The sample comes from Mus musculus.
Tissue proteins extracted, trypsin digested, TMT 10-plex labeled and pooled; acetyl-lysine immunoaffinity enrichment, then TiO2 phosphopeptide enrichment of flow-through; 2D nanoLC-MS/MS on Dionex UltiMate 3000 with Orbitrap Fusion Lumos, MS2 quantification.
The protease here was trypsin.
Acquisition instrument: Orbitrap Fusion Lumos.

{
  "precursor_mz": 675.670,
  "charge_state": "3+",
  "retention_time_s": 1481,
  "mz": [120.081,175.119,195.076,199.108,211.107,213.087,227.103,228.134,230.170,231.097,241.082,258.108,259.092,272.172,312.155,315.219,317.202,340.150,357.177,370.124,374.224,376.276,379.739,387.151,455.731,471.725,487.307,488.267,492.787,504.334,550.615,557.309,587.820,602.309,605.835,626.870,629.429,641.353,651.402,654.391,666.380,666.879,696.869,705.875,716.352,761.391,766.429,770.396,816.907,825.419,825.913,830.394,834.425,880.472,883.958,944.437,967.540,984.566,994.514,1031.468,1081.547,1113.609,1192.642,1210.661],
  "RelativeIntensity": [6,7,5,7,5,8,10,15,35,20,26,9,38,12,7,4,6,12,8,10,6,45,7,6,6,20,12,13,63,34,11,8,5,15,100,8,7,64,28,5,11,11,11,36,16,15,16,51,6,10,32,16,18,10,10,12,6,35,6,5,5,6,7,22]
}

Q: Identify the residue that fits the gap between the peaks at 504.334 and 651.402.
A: Taking the difference yields 147.068, in agreement with phenylalanine (F), residue mass 147.068.

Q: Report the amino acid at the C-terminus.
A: K, lysine.

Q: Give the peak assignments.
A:
- 376.276: y1 +K(tmt)
- 504.334: y2 +Q
- 651.402: y3 +F
- 766.429: y4 +D
- 880.472: y5 +N
- 994.514: y6 +N
- 1081.547: y7 +S
- 317.202: b1 +(tmt)-S
- 374.224: b2 +G
- 488.267: b3 +N
- 602.309: b4 +N
- 716.352: b5 +N
- 830.394: b6 +N
- 944.437: b7 +N
- 1031.468: b8 +S
- 487.307: y2-NH3
- 120.081: immonium F
- 230.170: intact tag

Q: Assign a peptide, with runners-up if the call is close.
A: (tmt)-SGNNNNNSNNDFQK(tmt)
ID confidence: near certain

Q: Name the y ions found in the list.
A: y1, y2, y3, y4, y5, y6 and y7.

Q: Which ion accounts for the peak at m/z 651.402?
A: The peak at m/z 651.402 is the ion y3, which here means the last 3 residues (FQK), charge 1+.

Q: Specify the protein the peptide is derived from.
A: Thyroid hormone receptor-associated protein 3 (Thrap3, Q569Z6), residues 845 to 858.